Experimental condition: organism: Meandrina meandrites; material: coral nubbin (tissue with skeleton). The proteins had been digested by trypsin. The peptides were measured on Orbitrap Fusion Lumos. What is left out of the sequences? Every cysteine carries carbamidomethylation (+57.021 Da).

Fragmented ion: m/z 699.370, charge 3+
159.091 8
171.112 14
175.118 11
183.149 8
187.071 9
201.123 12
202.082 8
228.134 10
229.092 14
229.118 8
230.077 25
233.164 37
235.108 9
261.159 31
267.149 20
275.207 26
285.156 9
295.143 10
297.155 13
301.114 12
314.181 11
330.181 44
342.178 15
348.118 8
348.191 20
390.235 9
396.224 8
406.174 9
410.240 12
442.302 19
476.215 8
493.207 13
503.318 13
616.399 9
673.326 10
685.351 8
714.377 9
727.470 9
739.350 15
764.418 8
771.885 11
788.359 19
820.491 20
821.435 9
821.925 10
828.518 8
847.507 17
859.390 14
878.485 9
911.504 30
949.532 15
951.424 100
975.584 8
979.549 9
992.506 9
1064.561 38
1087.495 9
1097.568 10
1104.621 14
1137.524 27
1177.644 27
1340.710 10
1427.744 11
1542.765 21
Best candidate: LGGNLVDSYLDEGFLLDKK
Probability: 99%
Runners-up: none found
Mods: none
Theoretical neutral mass: 2095.0837 Da
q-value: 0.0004
Measured neutral mass: 2095.088 Da
Order not fixed by the main ion series: L1-G2, L5-V6, G13-F14
Peaks accounted for: y2 at 275.207 | y3 at 390.235 | y4 at 503.318 | y5 at 616.399 | y7 at 820.491 | y8 at 949.532 | y9 at 1064.561 | y10 at 1177.644 | y11 at 1340.710 | y12 at 1427.744 | y12^2 at 714.377 | y13 at 1542.765 | y13^2 at 771.885 | b2 at 171.112 | b3 at 228.134 | b4 at 342.178 | a4 at 314.181 | GGN internal at 229.092 | GNL internal at 285.156